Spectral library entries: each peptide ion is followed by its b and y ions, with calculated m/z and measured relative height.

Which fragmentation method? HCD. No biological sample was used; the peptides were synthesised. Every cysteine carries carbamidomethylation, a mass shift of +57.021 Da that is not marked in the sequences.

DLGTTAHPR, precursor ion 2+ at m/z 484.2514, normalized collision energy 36
(739.385 1000) y7
(581.315 478) y5
(272.172 450) y2
(480.268 359) y4
(175.119 252) y1
(229.118 247) b2
(409.231 235) y3
(682.363 206) y6
(286.140 105) b3
(291.161 60) y5 2+
(370.196 52) y7 2+
(341.685 22) y6 2+
(240.638 16) y4 2+
(696.331 16) b7
(387.187 11) b4

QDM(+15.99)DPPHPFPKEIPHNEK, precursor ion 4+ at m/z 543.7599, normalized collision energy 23
(556.295 1000) y14 3+
(506.155 127) b4
(624.310 122) y5
(668.356 94) y11 2+
(312.659 78) y5 2+
(445.907 72) y11 3+
(491.593 57) y12 3+
(594.637 57) y15 3+
(681.991 51) y17 3+
(546.296 42) y9 2+
(516.910 32) b13 3+
(527.257 31) y4
(419.163 25) b7 2+
(643.649 24) y16 3+
(833.939 23) y14 2+
(523.944 21) y13 3+
(147.113 13) y1
(736.886 11) y12 2+
(718.319 11) b12 2+
(737.394 11) y6
(244.093 10) b2
(369.201 10) y6 2+
(785.412 9) y13 2+

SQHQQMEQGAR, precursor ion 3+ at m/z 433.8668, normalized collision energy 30
(431.236 1000) y4
(560.279 933) y5
(303.178 784) y3
(609.274 576) b5
(175.119 351) y1
(481.215 302) b4
(691.319 204) y6
(353.157 192) b3
(740.314 175) b6
(305.141 134) b5 2+
(542.751 110) y9 2+
(241.111 97) b4 2+
(869.357 53) b7
(216.098 35) b2

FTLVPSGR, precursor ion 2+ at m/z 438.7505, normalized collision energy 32
(416.225 1000) y4
(628.378 483) y6
(515.294 296) y5
(249.123 146) b2
(729.425 113) y7
(208.616 75) y4 2+
(175.119 56) y1
(362.207 32) b3
(319.172 24) y3
(232.140 12) y2
(258.150 8) y5 2+
(461.276 5) b4

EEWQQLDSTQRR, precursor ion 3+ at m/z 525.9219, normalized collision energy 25
(502.268 1000) y8 2+
(659.337 811) y10 2+
(566.297 777) y9 2+
(438.238 454) y7 2+
(381.696 214) y6 2+
(324.183 131) y5 2+
(259.092 85) b2
(723.858 49) y11 2+
(647.358 19) y5
(175.119 9) y1
(280.667 7) y4 2+
(445.172 5) b3
(573.230 3) b4
(230.143 2) y3 2+
(701.289 2) b5

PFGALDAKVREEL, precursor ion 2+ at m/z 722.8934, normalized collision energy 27
(674.367 1000) y12 2+
(600.833 992) y11 2+
(373.187 801) b4
(657.346 699) b12 2+
(959.516 629) y8
(1200.658 623) y11
(844.489 525) y7
(302.150 475) b3
(245.128 471) b2
(1072.600 409) y9
(645.357 316) y5
(486.271 312) b5
(546.288 282) y4
(773.452 257) y6
(592.825 175) b11 2+
(1347.727 165) y12
(1143.637 118) y10
(800.430 106) b8
(572.322 106) y10 2+
(899.499 83) b9
(672.335 82) b7
(528.303 74) b10 2+
(536.803 66) y9 2+
(480.261 37) y8 2+
(1055.600 30) b10
(132.102 24) y1
(422.748 22) y7 2+
(390.187 19) y3
(261.145 7) y2

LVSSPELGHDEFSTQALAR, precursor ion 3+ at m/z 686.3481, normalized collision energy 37
(1137.553 1000) y10
(835.910 867) y15 2+
(1331.634 809) y12
(213.160 778) b2
(1022.527 699) y9
(893.484 576) y8
(637.810 546) y11 2+
(746.416 535) y7
(175.119 429) y1
(1274.612 374) y11
(722.863 359) y13 2+
(666.321 316) y12 2+
(659.383 258) y6
(430.277 253) y4
(922.942 252) y17 2+
(1444.718 202) y13
(246.156 195) y2
(558.336 189) y5
(359.240 162) y3
(879.426 125) y16 2+
(300.192 97) b3
(1573.760 87) y14
(787.384 86) y14 2+
(387.224 43) b4
(972.477 40) y18 2+
(1670.813 27) y15